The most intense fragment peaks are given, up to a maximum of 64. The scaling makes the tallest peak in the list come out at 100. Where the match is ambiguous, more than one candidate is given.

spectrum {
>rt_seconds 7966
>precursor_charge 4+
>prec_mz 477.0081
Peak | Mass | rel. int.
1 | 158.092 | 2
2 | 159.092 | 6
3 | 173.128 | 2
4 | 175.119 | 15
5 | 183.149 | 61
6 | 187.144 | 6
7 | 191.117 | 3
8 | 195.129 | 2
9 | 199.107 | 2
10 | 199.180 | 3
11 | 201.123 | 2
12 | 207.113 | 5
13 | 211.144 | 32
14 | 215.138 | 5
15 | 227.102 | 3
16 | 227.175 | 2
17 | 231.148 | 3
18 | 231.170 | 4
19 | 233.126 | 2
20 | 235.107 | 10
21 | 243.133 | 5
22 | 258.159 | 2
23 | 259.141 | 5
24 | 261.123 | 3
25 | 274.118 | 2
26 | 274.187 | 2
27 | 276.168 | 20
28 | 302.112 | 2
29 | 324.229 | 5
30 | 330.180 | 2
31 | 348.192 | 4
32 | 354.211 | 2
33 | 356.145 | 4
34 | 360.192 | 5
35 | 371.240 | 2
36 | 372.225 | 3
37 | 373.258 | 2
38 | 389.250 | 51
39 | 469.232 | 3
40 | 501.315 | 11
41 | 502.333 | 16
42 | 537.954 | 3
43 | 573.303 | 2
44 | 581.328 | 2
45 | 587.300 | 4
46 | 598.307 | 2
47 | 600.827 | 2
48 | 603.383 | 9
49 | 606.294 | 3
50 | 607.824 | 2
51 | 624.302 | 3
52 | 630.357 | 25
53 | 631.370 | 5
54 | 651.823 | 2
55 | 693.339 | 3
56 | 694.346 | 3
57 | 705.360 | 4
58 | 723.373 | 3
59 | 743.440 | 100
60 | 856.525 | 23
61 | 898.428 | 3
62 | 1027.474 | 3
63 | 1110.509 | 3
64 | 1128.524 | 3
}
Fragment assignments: y1 +R (175.119), y3 +LT (389.250), y3^2 (195.129), y4 +I (502.333), y5 +T (603.383), b2 +KF (276.168), b9^2 (587.300), b10^2 +E (651.823), y1-NH3 (158.092), y3-H2O (371.240), y3-NH3 (372.225), b2-H2O (258.159), b2-NH3 (259.141), b11-H2O^2 (693.339), int. PEE (356.145), int. PEEL (469.232), imm. W (159.092)
Match: KFPEELKDWETILTR - almost certain
Chemical formula: C88H137N21O26
Calculated mass: 1904.0044 Da
Precursor mass error: -0.6 ppm
Explained intensity: 28%
Cleavages seen: 6 of 14

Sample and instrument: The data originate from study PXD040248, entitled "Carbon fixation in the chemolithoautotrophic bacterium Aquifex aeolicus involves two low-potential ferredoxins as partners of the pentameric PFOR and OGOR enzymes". Organism(s): Aquifex aeolicus. Recorded for this sample: strain: VF5; material: cells; medium: SME mineral medium with thiosulfate under H2/CO2; time: late exponential phase; extract: total protein extract (5% SDS), S-Trap digestion. Digestion protease: trypsin. Peptides were fragmented with HCD and the spectra were recorded on Q Exactive.